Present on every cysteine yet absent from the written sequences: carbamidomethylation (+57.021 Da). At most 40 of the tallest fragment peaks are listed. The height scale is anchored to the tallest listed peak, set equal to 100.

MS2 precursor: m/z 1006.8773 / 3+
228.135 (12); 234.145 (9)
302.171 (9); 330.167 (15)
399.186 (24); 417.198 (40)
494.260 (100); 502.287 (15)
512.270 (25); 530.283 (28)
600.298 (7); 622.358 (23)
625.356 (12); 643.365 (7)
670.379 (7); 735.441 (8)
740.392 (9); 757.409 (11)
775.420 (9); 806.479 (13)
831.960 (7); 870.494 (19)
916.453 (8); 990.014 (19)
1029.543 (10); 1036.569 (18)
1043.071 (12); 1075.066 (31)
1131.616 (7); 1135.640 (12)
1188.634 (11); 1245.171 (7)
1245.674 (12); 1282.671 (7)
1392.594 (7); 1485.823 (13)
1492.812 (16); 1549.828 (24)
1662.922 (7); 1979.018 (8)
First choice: SITDIINIGIGGSDLGPLM(+15.99)VTEALKPYSK
Match confidence: confident, 99%
Mods: oxidation on M19 | Theoretical neutral mass: 3017.5995 Da | Error: +3.5 ppm | Share of listed intensity explained: 94% | Bond coverage: 18 of 28 | Residues the ladder does not order: S1-T3, G9-I10, G11-D14, P17-L18, T21-E22, P26-Y27, S28-K29
Peak assignments: 228.135: IN internal, 234.145: y2, 302.171: b3, 330.167: ITD internal, 399.186: b4-H2O, 417.198: b4, 494.260: y4, 502.287: a5, 512.270: b5-H2O, 530.283: b5, 622.358: y5, 625.356: b6-H2O, 643.365: b6, 735.441: y6, 740.392: b7-NH3, 757.409: b7, 775.420: y14^2, 806.479: y7, 831.960: y15^2, 870.494: b8, 990.014: y19^2, 1036.569: y9, 1043.071: y21-CH4SO^2, 1075.066: y21^2, 1131.616: y22^2, 1135.640: y10, 1188.634: y23^2, 1245.171: y24^2, 1245.674: y24^2 13C, 1282.671: y11, 1485.823: y14-CH4SO, 1492.812: y13, 1549.828: y14, 1662.922: y15, 1979.018: y19

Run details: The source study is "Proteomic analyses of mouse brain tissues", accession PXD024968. Organism of origin: Mus musculus. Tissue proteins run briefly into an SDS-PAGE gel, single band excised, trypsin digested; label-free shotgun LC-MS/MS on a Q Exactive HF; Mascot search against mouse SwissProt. Enzyme: trypsin. The spectra come from Q Exactive HF, and fragmentation was by HCD.